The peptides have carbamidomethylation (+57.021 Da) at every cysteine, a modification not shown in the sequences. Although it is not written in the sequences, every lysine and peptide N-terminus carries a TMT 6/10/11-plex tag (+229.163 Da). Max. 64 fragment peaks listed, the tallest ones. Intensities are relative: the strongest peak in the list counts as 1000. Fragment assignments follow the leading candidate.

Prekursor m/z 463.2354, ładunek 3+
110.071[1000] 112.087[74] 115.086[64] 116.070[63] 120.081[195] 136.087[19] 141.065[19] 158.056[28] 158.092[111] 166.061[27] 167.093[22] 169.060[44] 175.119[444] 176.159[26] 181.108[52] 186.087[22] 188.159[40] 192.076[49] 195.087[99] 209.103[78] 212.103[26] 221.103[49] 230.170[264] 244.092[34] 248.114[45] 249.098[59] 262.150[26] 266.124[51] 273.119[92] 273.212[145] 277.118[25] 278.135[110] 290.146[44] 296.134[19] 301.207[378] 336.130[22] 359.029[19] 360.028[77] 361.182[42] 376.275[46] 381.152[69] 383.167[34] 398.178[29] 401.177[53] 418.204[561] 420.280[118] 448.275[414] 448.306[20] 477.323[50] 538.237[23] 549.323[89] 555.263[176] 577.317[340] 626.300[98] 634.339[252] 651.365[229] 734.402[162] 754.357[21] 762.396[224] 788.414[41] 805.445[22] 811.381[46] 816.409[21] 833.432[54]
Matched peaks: y(1) 175.119, y(2) 290.146, y(3) 361.182, y(4) 418.204, y(5) 555.263, y(5)^2 278.135, y(6) 626.300, y(7) 754.357, y(8) 811.381, b(1) 301.207, b(2) 448.275, b(3) 577.317, b(4) 634.339, b(5) 762.396, b(6) 833.432, y(1)-NH3 158.092, y(2)-NH3 273.119, y(4)-NH3 401.177, y(5)-NH3 538.237, b(6)-NH3 816.409, a(1) 273.212, a(2) 420.280, a(3) 549.323, a(5) 734.402, a(6) 805.445, int(HG-CO) 167.093, int(AH-CO) 181.108, int(GQ) 186.087, int(HG) 195.087, int(AH) 209.103, int(GAD) 244.092, int(AHG) 266.124, int(FE) 277.118, int(HGAD) 381.152, immonium H 110.071, immonium R-NH3 112.087, immonium F 120.081, tag ion 230.170
Interpretation: AFEGQAHGADR [confident, 99%]
PTMs: only the fixed ones
Elemental formula: C56[13C]4H91N18[15N]O19
Calculated mass: 1386.6843 Da
Matched intensity: 84%
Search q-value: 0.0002

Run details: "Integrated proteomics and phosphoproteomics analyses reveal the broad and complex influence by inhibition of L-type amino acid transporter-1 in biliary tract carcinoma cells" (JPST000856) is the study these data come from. The sample was prepared from Homo sapiens. Recorded for this sample: strain: KKU-100; material: biliary tract cancer cells; extract: whole proteome. The enzyme used for digestion was trypsin. The peptides were measured on Q Exactive.